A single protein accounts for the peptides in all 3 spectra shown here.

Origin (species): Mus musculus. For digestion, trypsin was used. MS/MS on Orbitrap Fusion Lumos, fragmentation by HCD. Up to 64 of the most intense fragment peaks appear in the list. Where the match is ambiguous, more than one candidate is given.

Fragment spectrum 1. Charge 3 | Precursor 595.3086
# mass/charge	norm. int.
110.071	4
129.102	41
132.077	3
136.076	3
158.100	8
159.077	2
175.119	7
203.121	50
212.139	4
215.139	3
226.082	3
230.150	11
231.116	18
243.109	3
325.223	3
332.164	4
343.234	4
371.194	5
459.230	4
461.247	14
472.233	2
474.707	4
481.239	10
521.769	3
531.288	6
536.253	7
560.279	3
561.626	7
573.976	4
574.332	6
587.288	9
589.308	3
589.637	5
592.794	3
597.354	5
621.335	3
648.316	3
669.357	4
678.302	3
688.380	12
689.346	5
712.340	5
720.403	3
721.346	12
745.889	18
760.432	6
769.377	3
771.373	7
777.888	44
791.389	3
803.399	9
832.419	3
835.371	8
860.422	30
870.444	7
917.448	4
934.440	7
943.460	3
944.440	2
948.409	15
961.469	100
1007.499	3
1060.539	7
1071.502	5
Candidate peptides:
1) TKLEQLHVM[Oxidation]QEQQR (0.99)
Peak identities: 777.888: y(12)(2+), 745.889: y(12)-CH4SO(2+), 721.346: y(11)(2+), 230.150: b(2), 835.371: y(6), 870.444: y(7)-CH4SO, 771.373: y(6)-CH4SO, 561.626: y(13)(3+), 536.253: y(8)(2+), 934.440: y(7), 175.119: y(1), 689.346: y(11)-CH4SO(2+), 1071.502: y(8), 712.340: y(11)-H2O(2+), 589.637: p-NH3(3+), 371.194: internal-LEQ, 573.976: p-CH4SO(3+), 343.234: b(3), 110.071: immonium H, 212.139: b(2)-H2O, 769.377: y(12)-NH3(2+), 589.308: p-H2O(3+), 648.316: y(10)-NH3(2+), 592.794: y(9)(2+), 560.279: y(4), 1007.499: y(8)-CH4SO, 325.223: b(3)-H2O
Probably mixed in: MVTGDNINTAR [z=2] - 231.116: b(2), 332.164: b(3), 461.247: y(4), 574.332: y(5), 803.399: y(7), 860.422: y(8), 961.469: y(9), 1060.539: y(10)

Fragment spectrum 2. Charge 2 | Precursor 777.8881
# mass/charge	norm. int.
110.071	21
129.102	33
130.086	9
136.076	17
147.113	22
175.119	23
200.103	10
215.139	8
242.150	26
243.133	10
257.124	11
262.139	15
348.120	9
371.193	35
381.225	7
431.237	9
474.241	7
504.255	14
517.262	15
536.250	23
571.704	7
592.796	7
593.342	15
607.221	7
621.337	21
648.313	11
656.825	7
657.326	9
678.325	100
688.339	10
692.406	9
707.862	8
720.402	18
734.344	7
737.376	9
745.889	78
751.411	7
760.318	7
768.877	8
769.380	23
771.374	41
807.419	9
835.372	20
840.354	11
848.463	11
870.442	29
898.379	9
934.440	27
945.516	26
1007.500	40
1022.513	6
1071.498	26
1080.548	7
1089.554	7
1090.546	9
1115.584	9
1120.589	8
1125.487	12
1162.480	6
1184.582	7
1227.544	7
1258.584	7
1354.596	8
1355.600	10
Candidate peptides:
1) LEQLHVM[Oxidation]QEQQR (0.99)
Peak identities: 745.889: p-CH4SO(2+), 771.374: y(6)-CH4SO, 1007.500: y(8)-CH4SO, 371.193: b(3), 870.442: y(7)-CH4SO, 934.440: y(7), 1071.498: y(8), 536.250: y(8)(2+), 769.380: p-NH3(2+), 175.119: y(1), 110.071: immonium H, 621.337: b(5), 835.372: y(6), 720.402: b(6), 593.342: a(5), 504.255: y(8)-CH4SO(2+), 648.313: y(10)-NH3(2+), 688.339: y(5), 243.133: b(2), 692.406: a(6), 431.237: y(3), 657.326: y(10)(2+) isotope, 1120.589: y(9)-CH4SO, 768.877: p-H2O(2+), 215.139: a(2), 1184.582: y(9), 656.825: y(10)(2+), 592.796: y(9)(2+)

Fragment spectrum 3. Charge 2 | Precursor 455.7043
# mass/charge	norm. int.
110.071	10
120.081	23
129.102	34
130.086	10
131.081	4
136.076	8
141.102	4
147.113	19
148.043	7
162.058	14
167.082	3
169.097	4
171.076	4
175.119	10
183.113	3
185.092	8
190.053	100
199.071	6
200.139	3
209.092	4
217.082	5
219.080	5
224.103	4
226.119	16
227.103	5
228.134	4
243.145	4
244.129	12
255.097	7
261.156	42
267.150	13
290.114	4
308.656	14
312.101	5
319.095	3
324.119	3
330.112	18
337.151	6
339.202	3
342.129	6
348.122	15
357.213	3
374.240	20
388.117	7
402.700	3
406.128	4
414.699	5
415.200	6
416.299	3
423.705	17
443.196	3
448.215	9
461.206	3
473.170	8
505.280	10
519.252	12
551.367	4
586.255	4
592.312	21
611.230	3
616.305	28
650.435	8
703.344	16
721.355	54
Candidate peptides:
1) [Acetyl]-M[Oxidation]ESMLNK (0.99)
Peak identities: 190.053: b(1), 721.355: y(6), 261.156: y(2), 129.102: y(1)-H2O, 592.312: y(5), 374.240: y(3), 147.113: y(1), 330.112: internal-ESM-H2O, 423.705: p-CH4SO(2+), 703.344: y(6)-H2O, 348.122: internal-ESM, 162.058: a(1), 244.129: y(2)-NH3, 505.280: y(4), 130.086: y(1)-NH3, 473.170: b(4)-CH4SO, 388.117: b(3)-H2O, 255.097: b(2)-CH4SO, 199.071: internal-ES-H2O, 342.129: b(3)-CH4SO, 217.082: internal-ES, 219.080: internal-SM, 228.134: internal-LN, 406.128: b(3), 586.255: b(5)-CH4SO, 243.145: y(2)-H2O, 357.213: y(3)-NH3, 461.206: internal-ESML, 319.095: b(2), 200.139: internal-LN-CO

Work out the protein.
SCY1-like protein 2 (Scyl2, Q8CFE4).

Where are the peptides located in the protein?
MESMLNK (1-7), TKLEQLHVMQEQQR (608-621), LEQLHVMQEQQR (610-621).

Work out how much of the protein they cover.
2% (21 of 930 residues).